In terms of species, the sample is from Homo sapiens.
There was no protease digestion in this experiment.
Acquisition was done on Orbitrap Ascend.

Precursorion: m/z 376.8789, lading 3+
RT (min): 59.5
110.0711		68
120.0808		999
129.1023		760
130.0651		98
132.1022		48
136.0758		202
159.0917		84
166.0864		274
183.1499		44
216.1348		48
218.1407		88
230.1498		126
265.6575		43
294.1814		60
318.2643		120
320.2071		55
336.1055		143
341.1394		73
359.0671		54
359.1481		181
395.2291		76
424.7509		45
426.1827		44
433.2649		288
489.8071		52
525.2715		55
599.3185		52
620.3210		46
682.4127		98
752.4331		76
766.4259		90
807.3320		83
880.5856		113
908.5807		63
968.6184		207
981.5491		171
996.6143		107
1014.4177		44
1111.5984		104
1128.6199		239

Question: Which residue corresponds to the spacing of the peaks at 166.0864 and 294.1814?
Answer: The match is lysine (K): gap 128.0950, residue mass 128.0950.

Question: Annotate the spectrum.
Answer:
- 120.0808: imm(F)
- 159.0917: imm(W)
- 166.0864: y1
- 216.1348: b2
- 265.6575: b4^2
- 294.1814: y2
- 395.2291: y3
- 525.2715: y4-17
- 599.3185: y5
- 1128.6199: precursor

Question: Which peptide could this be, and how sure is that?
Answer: SKKWGFTKF (99%)

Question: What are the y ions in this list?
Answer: y1, y2, y3 and y5.

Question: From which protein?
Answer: Ribosomal protein uL16-like (RPL10L, Q96L21), residues 168 to 176; the same sequence is also encoded elsewhere (other genes: 1).

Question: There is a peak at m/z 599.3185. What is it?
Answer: The peak at m/z 599.3185 comes from y5, that is, the last 5 residues (GFTKF), charge 1+.